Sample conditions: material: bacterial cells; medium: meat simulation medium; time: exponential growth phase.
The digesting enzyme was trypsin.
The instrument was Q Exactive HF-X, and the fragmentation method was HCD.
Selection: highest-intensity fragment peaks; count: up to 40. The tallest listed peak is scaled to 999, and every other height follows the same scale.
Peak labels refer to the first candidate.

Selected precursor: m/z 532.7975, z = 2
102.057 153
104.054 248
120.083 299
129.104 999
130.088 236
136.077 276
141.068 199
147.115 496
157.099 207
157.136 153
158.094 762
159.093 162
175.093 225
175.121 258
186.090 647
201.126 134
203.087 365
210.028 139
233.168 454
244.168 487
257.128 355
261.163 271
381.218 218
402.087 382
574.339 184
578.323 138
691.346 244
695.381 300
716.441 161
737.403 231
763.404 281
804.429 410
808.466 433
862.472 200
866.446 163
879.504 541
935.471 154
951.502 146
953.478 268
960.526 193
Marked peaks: y1 +K = 147.115, y3 +AY = 381.218, y6 +NTV = 695.381, y7 +L = 808.466, y8 +A = 879.504, b2 +NA = 186.090, b3 +A = 257.128, y1-H2O = 129.104, y1-NH3 = 130.088, y8-NH3 = 862.472, b8-H2O = 737.403, a2 = 158.094, Imm-Y = 136.077
Putative IDs:
* NAALNTVAYK: 0.99
Modified residues: none | Elemental formula: C47H77N13O15 | Calculated mass: 1063.5662 Da | Precursor error: +13.4 ppm | Bond coverage: 5 of 9 | Precursor neutral mass: 1063.580 Da